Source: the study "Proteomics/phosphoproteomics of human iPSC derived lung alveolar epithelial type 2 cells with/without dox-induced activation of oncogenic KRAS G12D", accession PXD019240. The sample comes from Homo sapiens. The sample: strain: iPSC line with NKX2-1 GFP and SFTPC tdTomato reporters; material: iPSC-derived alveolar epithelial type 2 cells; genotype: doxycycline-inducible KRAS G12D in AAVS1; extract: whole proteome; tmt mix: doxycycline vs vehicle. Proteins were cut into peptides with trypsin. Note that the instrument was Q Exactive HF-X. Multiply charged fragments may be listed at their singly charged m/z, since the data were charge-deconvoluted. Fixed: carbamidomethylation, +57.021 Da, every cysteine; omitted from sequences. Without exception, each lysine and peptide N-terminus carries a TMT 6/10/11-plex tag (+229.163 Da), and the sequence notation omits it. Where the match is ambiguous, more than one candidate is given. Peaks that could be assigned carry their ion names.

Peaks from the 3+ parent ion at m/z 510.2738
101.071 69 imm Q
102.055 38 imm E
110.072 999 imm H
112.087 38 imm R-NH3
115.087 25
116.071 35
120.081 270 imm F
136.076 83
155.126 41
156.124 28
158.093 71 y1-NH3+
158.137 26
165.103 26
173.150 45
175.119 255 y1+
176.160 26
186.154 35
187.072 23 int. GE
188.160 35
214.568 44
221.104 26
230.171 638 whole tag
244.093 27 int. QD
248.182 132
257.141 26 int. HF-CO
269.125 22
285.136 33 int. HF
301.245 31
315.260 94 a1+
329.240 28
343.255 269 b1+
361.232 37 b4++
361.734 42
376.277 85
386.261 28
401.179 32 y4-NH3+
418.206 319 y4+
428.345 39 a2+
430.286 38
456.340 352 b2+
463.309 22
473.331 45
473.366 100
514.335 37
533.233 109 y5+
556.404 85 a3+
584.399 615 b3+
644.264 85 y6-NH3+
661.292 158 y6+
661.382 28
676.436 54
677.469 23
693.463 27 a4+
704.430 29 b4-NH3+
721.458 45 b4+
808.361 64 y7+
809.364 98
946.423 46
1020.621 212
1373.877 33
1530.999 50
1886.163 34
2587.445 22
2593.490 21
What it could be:
#1 LLQHFQDGGER: 99%
Molecular formula: C64[13C]4H106N19[15N]O20
Precursor error: -0.1 ppm
Bond coverage: 8 of 10
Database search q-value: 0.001
From protein: Oxidoreductase-like domain-containing protein 1 (OXLD1, Q5BKU9)
Protein's organism: Homo sapiens
Neutral mass: 1527.800 Da
Residues the ladder does not order: G8-E10